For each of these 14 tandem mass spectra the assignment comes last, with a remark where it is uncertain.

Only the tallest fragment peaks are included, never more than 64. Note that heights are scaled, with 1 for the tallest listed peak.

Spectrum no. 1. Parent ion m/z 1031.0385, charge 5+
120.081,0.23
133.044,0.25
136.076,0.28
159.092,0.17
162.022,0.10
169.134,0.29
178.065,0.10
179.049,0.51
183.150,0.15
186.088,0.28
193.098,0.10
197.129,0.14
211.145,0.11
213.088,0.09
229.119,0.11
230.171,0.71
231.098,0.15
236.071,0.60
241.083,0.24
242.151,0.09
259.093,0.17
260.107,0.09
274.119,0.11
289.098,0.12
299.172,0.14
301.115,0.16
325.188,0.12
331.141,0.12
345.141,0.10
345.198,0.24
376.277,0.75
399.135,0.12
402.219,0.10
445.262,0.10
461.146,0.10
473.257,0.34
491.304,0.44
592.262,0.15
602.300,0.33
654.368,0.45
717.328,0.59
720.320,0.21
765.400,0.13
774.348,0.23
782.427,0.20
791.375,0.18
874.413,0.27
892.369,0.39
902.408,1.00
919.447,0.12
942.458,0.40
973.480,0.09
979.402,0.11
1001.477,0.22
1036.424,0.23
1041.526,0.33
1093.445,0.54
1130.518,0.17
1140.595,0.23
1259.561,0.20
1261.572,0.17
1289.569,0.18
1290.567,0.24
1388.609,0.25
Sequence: no peptide assigned

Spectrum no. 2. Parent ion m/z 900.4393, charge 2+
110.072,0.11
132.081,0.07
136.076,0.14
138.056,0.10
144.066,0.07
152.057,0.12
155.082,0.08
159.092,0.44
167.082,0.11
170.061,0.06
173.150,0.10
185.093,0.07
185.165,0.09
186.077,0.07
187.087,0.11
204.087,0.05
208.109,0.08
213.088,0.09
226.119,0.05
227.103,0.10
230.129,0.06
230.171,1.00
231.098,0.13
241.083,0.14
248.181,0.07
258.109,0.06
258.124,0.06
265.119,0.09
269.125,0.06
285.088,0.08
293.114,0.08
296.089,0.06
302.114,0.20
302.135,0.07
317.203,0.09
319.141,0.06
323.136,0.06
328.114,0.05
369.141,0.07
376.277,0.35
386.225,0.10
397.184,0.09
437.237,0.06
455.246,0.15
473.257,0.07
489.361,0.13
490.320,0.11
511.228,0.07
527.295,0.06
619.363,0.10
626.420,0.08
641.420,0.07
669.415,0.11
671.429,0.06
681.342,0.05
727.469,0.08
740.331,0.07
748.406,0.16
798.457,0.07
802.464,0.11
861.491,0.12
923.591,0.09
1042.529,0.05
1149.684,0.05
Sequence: [+229.1629]-SS[+79.9663]S[+79.9663]PEPVTHLK[+229.1629] - very likely, 90%; or [+229.1629]-S[+79.9663]SS[+79.9663]PEPVTHLK[+229.1629] - long shot, 10%
Positional isomers that this scan does not fully resolve.
Theoretical neutral mass: 1798.8673 Da
Protein's organism: Mus musculus
Assignments (first sequence):
ion	m/z
imm H	110.072
intact tag	230.171
b(1)	317.203
y(1)	376.277
b(2)-98	386.225
y(2)	489.361
y(3)	626.420
y(4)	727.469
y(6)	923.591
y(8)	1149.684

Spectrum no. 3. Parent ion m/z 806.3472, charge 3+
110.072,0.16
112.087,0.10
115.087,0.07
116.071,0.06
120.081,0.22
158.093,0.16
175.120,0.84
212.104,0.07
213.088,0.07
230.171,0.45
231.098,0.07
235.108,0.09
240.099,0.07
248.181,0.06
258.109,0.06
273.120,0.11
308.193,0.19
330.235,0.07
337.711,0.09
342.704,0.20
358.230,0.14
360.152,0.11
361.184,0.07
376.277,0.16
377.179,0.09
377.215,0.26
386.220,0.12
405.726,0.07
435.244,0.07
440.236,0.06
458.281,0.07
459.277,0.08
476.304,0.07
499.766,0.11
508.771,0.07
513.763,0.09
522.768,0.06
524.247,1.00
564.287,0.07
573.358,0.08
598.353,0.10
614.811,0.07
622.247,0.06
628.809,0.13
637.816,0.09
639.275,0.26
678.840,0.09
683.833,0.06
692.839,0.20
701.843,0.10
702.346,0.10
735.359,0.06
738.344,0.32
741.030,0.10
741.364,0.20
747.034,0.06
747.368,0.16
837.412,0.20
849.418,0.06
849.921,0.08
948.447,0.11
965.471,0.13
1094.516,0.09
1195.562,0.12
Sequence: [+229.1629]-QTRS[+79.9663]SGS[+79.9663]ETEQVVDFSDR - toss-up, 60%; or [+229.1629]-QTRS[+79.9663]SGSET[+79.9663]EQVVDFSDR - long shot, 15%; or [+229.1629]-QTRS[+79.9663]S[+79.9663]GSETEQVVDFSDR - long shot, 10%; or [+229.1629]-QTRSS[+79.9663]GS[+79.9663]ETEQVVDFSDR - long shot, 10%
Positional isomers that this scan does not fully resolve.
Protein's organism: Mus musculus
Assignments (first sequence):
ion	m/z
imm R-17	112.087
imm F	120.081
y(1)-17	158.093
y(1)	175.120
internal ET-18	213.088
intact tag	230.171
internal ET	231.098
internal FS	235.108
internal EQ-18	240.099
internal EQ	258.109
y(2)-17	273.120
b(3)(2+)	308.193
a(1)	330.235
b(4)-98(2+)	342.704
b(1)	358.230
y(3)-17	360.152
y(3)	377.179
b(5)-98(2+)	386.220
b(2)	459.277
y(4)	524.247
b(3)-17	598.353
y(5)-17	622.247
y(5)	639.275
y(6)	738.344
y(7)	837.412
y(8)-17	948.447
y(8)	965.471
y(9)	1094.516
y(10)	1195.562

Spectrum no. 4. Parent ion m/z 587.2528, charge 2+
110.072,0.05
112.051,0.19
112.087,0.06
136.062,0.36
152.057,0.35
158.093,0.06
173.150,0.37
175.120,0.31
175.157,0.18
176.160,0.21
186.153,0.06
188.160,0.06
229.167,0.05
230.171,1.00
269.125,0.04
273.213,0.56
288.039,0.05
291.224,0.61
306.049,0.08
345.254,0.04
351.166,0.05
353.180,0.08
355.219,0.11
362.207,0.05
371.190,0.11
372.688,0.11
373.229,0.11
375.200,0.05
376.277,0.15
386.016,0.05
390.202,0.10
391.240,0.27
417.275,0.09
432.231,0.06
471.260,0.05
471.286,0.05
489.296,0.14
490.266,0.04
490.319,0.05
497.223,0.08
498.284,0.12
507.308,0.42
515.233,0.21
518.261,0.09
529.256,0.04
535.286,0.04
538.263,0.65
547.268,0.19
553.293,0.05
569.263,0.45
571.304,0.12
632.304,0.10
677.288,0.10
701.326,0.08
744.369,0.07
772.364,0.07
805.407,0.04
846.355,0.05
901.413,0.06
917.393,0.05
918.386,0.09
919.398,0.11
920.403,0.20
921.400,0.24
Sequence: [+229.1629]-C[+57.0215]QNS[+79.9663]AER - near certain, 99%
Theoretical neutral mass: 1172.4848 Da
Protein's organism: Mus musculus
Assignments:
ion	m/z
imm R-17	112.087
y(1)-17	158.093
y(1)	175.120
intact tag	230.171
a(1)	362.207
y(3)	375.200
b(1)	390.202
a(2)	490.266
b(2)	518.261
p-98(2+)	538.263
b(3)	632.304
b(4)-98	701.326
b(5)-98	772.364
b(6)-98	901.413

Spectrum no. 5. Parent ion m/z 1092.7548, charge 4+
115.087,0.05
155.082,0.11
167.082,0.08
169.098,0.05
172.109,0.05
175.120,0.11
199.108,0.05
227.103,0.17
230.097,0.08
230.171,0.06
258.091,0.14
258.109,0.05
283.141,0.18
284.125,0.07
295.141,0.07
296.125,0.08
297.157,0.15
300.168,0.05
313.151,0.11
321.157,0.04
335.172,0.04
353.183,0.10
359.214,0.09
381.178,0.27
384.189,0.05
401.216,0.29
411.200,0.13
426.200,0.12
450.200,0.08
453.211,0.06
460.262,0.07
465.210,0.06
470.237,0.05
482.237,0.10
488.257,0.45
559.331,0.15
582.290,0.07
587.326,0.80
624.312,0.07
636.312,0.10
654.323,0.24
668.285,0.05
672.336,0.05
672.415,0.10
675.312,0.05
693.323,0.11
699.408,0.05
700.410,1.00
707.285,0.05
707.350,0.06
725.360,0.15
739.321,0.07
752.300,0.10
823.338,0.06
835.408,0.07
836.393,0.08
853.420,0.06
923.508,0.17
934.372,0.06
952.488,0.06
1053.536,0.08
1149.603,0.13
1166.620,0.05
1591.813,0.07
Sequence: unknown

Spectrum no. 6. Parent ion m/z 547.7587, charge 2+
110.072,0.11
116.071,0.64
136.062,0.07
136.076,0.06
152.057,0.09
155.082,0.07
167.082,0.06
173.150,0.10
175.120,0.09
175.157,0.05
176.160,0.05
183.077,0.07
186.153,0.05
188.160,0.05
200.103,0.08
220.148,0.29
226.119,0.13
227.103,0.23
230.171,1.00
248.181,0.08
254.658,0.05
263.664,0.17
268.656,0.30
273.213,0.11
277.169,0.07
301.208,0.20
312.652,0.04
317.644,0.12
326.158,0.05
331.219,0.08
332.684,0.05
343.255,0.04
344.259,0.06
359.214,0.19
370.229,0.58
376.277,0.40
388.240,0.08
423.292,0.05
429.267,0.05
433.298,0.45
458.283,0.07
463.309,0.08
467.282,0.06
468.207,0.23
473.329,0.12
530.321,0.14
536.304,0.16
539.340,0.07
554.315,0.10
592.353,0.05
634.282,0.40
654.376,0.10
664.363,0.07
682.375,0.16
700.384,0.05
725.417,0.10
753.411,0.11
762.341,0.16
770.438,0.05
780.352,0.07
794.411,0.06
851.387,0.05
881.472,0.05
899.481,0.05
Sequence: [+229.1629]-AS[+79.9663]PSQAQP - near certain, 99%
Theoretical neutral mass: 1093.5008 Da
Assignments:
ion	m/z
y(1)	116.071
y(2)-18	226.119
y(2)-17	227.103
intact tag	230.171
a(1)	273.213
b(1)	301.208
b(2)-98	370.229
b(3)-98	467.282
b(2)	468.207
b(4)-98	554.315
b(4)-18	634.282
b(5)-98	682.375
b(6)-98	753.411
b(5)-18	762.341
b(5)	780.352
b(6)	851.387
b(7)-98	881.472

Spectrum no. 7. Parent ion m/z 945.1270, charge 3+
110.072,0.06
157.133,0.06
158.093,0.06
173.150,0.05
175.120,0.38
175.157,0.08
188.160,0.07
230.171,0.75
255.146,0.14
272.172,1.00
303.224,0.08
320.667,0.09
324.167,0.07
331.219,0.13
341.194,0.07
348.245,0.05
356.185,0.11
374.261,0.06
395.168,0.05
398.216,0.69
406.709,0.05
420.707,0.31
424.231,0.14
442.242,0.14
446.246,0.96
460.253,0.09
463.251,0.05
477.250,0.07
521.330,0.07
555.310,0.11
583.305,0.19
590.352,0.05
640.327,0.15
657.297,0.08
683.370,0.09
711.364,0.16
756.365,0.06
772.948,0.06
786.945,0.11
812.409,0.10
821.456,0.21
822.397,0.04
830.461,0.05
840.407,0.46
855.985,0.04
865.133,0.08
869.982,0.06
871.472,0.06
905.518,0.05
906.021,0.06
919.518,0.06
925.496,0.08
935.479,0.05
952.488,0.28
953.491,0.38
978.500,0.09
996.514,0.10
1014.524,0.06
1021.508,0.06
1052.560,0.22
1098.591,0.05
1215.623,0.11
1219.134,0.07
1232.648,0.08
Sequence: [+229.1629]-TDHGAEIVYK[+229.1629]S[+79.9663]PVVSGDTS[+79.9663]PR - very likely, 95%
Theoretical neutral mass: 2832.3502 Da
Protein's organism: Mus musculus
Assignments:
ion	m/z
imm H	110.072
y(1)-17	158.093
y(1)	175.120
intact tag	230.171
y(2)-17	255.146
y(2)	272.172
a(1)	303.224
b(4)(2+)	320.667
b(1)	331.219
y(3)-98	341.194
b(5)(2+)	356.185
internal HGAE	395.168
b(6)(2+)	420.707
y(4)-98	442.242
b(2)	446.246
b(7)(2+)	477.250
internal YK[+229.1629]	521.330
a(3)	555.310
b(3)	583.305
b(4)	640.327
a(5)	683.370
b(5)	711.364
b(10)(2+)	786.945
a(6)	812.409
b(11)-98(2+)	821.456
b(6)-18	822.397
b(6)	840.407
b(12)-98(2+)	869.982
b(13)-98(2+)	919.518
a(7)	925.496
b(7)-18	935.479
b(7)	953.491
y(10)-98	996.514
b(8)	1052.560
b(17)-98(2+)	1098.591
b(9)	1215.623

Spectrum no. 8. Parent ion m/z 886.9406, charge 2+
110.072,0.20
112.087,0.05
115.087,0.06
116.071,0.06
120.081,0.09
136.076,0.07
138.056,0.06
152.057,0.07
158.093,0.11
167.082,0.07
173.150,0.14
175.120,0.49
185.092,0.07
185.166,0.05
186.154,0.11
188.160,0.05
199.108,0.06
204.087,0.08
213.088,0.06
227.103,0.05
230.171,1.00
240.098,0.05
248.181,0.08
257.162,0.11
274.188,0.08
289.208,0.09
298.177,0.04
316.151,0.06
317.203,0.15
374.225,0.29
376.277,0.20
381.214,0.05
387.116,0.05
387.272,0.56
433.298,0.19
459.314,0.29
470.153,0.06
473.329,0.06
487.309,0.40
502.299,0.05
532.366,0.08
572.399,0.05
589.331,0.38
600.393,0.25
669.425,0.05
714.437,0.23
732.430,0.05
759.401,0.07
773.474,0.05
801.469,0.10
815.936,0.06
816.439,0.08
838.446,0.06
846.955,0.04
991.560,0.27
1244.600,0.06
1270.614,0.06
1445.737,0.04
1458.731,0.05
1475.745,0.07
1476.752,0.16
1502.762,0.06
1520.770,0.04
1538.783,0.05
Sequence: [+229.1629]-SGLLNSTS[+79.9663]DSDLVR - toss-up, 45%; or [+229.1629]-SGLLNST[+79.9663]SDSDLVR - toss-up, 40%; or [+229.1629]-SGLLNS[+79.9663]TSDSDLVR - long shot, 10%
Positional isomers that this scan does not fully resolve.
Protein's organism: Mus musculus
Assignments (first sequence):
ion	m/z
imm R-17	112.087
y(1)-17	158.093
y(1)	175.120
intact tag	230.171
y(2)-17	257.162
y(2)	274.188
a(1)	289.208
internal SDL	316.151
b(1)	317.203
b(2)	374.225
y(3)	387.272
a(3)	459.314
b(3)	487.309
y(4)	502.299
a(4)	572.399
y(5)	589.331
b(4)	600.393
b(5)	714.437
a(6)	773.474
b(6)	801.469

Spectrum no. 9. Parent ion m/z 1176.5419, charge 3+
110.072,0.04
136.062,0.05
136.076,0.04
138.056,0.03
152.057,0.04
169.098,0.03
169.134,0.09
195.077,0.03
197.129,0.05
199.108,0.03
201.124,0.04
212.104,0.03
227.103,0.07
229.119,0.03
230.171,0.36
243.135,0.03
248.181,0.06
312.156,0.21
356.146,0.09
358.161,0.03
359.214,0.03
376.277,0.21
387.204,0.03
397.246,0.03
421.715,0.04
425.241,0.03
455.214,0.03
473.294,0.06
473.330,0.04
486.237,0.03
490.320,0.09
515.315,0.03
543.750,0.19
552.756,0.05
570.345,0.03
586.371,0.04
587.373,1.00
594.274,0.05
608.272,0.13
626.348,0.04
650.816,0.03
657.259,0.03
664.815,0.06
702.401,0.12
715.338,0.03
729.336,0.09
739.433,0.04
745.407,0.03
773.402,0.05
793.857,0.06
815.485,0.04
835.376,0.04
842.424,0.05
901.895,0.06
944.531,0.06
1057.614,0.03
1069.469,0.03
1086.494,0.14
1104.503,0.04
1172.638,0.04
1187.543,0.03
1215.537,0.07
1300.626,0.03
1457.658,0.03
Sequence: no reliable match

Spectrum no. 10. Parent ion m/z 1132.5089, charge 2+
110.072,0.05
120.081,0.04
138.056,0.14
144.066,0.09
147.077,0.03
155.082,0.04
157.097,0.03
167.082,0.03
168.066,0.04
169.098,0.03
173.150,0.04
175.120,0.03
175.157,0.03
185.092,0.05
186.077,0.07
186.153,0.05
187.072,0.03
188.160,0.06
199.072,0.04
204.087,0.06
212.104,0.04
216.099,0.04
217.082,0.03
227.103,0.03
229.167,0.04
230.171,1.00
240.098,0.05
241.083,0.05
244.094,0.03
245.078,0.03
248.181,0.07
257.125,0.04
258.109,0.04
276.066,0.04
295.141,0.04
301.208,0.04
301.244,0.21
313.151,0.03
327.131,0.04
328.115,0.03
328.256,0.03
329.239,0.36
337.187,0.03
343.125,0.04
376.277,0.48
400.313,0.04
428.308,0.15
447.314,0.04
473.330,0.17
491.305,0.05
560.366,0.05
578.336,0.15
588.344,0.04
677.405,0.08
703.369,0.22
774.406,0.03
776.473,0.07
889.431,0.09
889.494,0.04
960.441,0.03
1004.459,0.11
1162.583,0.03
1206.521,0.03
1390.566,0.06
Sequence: [+229.1629]-VVC[+57.0215]DADDSDS[+79.9663]DVVSDK[+229.1629] - very likely, 85%; or [+229.1629]-VVC[+57.0215]DADDS[+79.9663]DSDVVSDK[+229.1629] - long shot, 15%
Positional isomers that this scan does not fully resolve.
Theoretical neutral mass: 2262.9969 Da
Protein's organism: Mus musculus
Assignments (first sequence):
ion	m/z
internal DA	187.072
intact tag	230.171
internal C[+57.0215]D	276.066
a(1)	301.244
b(1)	329.239
y(1)	376.277
a(2)	400.313
b(2)	428.308
y(2)	491.305
y(3)	578.336
b(3)	588.344
y(4)	677.405
b(4)	703.369
b(5)	774.406
y(5)	776.473
b(6)	889.431
b(7)	1004.459
y(9)-98	1162.583
b(9)	1206.521
b(11)-98	1390.566

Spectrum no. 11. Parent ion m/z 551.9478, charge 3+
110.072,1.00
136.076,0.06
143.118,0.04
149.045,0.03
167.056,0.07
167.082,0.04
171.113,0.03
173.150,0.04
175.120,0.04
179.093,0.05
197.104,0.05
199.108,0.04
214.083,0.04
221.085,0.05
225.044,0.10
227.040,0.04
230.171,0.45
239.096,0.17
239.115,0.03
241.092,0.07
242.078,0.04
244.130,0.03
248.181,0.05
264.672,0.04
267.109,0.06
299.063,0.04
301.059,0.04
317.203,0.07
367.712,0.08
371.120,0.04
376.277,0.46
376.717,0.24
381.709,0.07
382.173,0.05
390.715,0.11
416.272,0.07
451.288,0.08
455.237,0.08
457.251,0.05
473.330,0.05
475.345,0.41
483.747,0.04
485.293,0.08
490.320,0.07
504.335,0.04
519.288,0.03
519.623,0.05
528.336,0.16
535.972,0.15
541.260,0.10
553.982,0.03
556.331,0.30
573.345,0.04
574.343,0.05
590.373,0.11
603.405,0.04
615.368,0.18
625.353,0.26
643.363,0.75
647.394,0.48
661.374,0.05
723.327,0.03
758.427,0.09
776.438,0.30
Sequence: [+229.1629]-SVS[+79.9663]ASHEGDVK[+229.1629] - toss-up, 60%; or [+229.1629]-SVSAS[+79.9663]HEGDVK[+229.1629] - long shot, 35%
Positional isomers that this scan does not fully resolve.
Protein's organism: Mus musculus
Assignments (first sequence):
ion	m/z
imm H	110.072
intact tag	230.171
internal HE-28	239.115
internal HE	267.109
b(1)	317.203
y(1)	376.277
b(6)-98(2+)	390.715
b(2)	416.272
b(7)-98(2+)	455.237
y(6)(2+)	457.251
y(2)	475.345
b(8)-98(2+)	483.747
b(3)-98	485.293
p-98(3+)	519.288
p-98(3+) iso1	519.623
b(9)-98(2+)	541.260
b(4)-98	556.331
y(3)-17	573.345
y(3)	590.373
b(5)-98	643.363
y(4)	647.394
b(5)-18	723.327
y(5)-18	758.427
y(5)	776.438

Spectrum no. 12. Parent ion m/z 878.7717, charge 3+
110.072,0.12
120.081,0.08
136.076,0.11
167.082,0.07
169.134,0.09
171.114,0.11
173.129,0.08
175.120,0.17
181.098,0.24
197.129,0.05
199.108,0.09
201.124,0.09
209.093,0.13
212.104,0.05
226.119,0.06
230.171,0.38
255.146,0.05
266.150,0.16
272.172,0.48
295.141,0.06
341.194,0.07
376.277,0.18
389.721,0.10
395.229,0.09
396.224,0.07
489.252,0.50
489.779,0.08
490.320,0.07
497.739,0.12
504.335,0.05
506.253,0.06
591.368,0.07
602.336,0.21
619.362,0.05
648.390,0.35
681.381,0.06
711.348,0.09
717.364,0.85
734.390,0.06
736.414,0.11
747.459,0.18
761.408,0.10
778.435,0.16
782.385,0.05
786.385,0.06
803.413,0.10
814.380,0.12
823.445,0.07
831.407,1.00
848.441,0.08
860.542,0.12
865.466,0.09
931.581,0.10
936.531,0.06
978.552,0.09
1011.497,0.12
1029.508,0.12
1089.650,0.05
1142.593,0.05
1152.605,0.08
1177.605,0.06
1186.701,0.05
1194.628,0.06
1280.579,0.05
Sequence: [+229.1629]-GSDIDNPTLTVTDISPPSRS[+79.9663]PR - near certain, 98%
Theoretical neutral mass: 2633.2901 Da
Protein's organism: Mus musculus
Assignments:
ion	m/z
internal PT-28	171.114
internal TV-28	173.129
y(1)	175.120
internal PT-18	181.098
internal PT	199.108
internal TV	201.124
internal NP	212.104
intact tag	230.171
y(2)-17	255.146
y(2)	272.172
y(3)-98	341.194
y(7)-98(2+)	389.721
internal ISPP	395.229
b(3)	489.252
y(9)-98(2+)	489.779
b(4)	602.336
y(6)-98	681.381
b(5)	717.364
y(7)-98	778.435
y(14)(2+)	803.413
b(6)-17	814.380
b(6)	831.407
y(8)-98	865.466
y(9)-98	978.552
b(8)-18	1011.497
b(8)	1029.508
b(9)	1142.593
y(11)-98	1194.628

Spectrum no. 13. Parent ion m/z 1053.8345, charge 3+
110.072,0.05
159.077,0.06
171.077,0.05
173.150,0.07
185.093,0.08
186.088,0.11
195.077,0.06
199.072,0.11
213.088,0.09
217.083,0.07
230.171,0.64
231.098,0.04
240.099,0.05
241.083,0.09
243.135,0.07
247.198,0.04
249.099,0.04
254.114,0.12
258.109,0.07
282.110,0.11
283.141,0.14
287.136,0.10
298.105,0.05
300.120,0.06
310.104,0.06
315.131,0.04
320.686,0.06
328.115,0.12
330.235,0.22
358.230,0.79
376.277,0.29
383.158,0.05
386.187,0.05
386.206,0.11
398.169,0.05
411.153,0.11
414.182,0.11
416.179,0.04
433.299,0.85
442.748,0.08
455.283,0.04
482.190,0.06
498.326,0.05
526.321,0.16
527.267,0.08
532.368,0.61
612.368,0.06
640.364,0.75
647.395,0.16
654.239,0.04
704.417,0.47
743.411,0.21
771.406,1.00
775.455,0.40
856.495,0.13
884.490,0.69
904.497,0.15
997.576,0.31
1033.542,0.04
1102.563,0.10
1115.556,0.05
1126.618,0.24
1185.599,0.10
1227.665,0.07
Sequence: [+229.1629]-QPANMILETGQESETTS[+79.9663]EEAGDVGK[+229.1629] - toss-up, 60%; or [+229.1629]-QPANMILETGQES[+79.9663]ETTSEEAGDVGK[+229.1629] - long shot, 15%; or [+229.1629]-QPANMILETGQESET[+79.9663]TSEEAGDVGK[+229.1629] - long shot, 10%; or [+229.1629]-QPANMILETGQESETT[+79.9663]SEEAGDVGK[+229.1629] - long shot, 10%
Positional isomers that this scan does not fully resolve.
Protein's organism: Mus musculus
Assignments (first sequence):
ion	m/z
internal TG	159.077
internal AN	186.088
internal ES-18	199.072
internal ET-18	213.088
internal ES	217.083
intact tag	230.171
internal ET	231.098
internal QE-18	240.099
internal LE	243.135
internal QE	258.109
internal PAN	283.141
internal TGQ	287.136
internal GQE	315.131
a(1)	330.235
b(1)	358.230
y(1)	376.277
internal PANM	414.182
internal ETGQ	416.179
y(2)	433.299
b(2)	455.283
a(3)	498.326
b(3)	526.321
internal PANMI	527.267
y(3)	532.368
a(4)	612.368
b(4)	640.364
y(4)	647.395
y(5)	704.417
a(5)	743.411
b(5)	771.406
y(6)	775.455
a(6)	856.495
b(6)	884.490
y(7)	904.497
b(7)	997.576
y(8)	1033.542
y(9)-98	1102.563
b(8)	1126.618
b(9)	1227.665

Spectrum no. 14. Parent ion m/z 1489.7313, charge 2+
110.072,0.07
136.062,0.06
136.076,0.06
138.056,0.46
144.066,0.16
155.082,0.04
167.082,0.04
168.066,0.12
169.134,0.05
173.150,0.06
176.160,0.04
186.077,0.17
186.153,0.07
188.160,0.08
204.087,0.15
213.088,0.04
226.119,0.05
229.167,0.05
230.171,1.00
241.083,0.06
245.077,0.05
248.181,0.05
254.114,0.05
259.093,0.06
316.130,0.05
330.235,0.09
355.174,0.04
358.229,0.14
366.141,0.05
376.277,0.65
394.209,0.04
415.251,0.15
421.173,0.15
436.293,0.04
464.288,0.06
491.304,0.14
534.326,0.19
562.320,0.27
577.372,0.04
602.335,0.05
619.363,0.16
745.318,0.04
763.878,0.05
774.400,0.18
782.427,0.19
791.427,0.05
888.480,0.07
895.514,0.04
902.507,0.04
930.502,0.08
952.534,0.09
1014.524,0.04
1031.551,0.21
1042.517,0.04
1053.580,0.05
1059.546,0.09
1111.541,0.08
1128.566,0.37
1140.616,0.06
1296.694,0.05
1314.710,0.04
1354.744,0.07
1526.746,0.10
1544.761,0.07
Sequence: [+229.1629]-QGFPDRES[+79.9663]PVSDLTSTGLYQDK[+229.1629] - very likely, 90%; or [+229.1629]-QGFPDRESPVS[+79.9663]DLTSTGLYQDK[+229.1629] - long shot, 10%
Positional isomers that this scan does not fully resolve.
Theoretical neutral mass: 2977.4476 Da
Protein's organism: Mus musculus
Assignments (first sequence):
ion	m/z
imm Y	136.076
internal PD	213.088
intact tag	230.171
a(1)	330.235
b(1)	358.229
y(1)	376.277
b(2)	415.251
y(2)	491.304
a(3)	534.326
b(3)	562.320
y(3)-17	602.335
y(3)	619.363
b(12)-98(2+)	763.878
b(5)	774.400
y(4)	782.427
y(5)	895.514
a(6)	902.507
b(6)	930.502
y(6)	952.534
a(7)	1031.551
y(7)	1053.580
b(7)	1059.546
b(8)-98	1128.566
y(8)	1140.616
y(10)	1354.744
b(12)-98	1526.746

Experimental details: Organism(s): Mus musculus.